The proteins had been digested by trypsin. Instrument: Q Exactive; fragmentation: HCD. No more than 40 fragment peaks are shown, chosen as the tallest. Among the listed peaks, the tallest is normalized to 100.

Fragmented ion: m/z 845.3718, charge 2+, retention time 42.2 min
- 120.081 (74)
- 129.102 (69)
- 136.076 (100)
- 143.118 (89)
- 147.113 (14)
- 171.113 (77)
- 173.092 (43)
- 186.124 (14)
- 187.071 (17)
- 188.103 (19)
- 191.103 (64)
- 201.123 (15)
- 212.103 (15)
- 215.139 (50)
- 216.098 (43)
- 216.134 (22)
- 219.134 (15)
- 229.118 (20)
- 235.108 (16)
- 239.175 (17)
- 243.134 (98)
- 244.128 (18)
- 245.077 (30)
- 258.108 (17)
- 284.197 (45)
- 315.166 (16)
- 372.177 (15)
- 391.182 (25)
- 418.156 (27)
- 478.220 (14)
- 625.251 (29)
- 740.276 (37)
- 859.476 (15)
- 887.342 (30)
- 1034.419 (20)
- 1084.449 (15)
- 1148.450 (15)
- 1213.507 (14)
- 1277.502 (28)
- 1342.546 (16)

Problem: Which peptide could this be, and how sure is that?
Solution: GILEENFFDM[+15.9949]SKED (prob. 99%)

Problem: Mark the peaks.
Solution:
- immonium F, 120.081
- a2, 143.118
- b2, 171.113
- y2-H2O, 245.077
- b3, 284.197
- int(LEE), 372.177
- y3, 391.182
- y4, 478.220
- y5, 625.251
- y6, 740.276
- y7, 887.342
- y8, 1034.419
- y9, 1148.450
- y10-CH4SO, 1213.507
- y10, 1277.502
- y11-CH4SO, 1342.546

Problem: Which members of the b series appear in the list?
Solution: b2 and b3.

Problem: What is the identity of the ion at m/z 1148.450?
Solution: Peak m/z 1148.450 -> y9: the last 9 residues (NFFDMSKED), charge 1+.

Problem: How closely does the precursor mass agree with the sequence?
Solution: m/z (calc) = 845.3693; error = +3.0 ppm.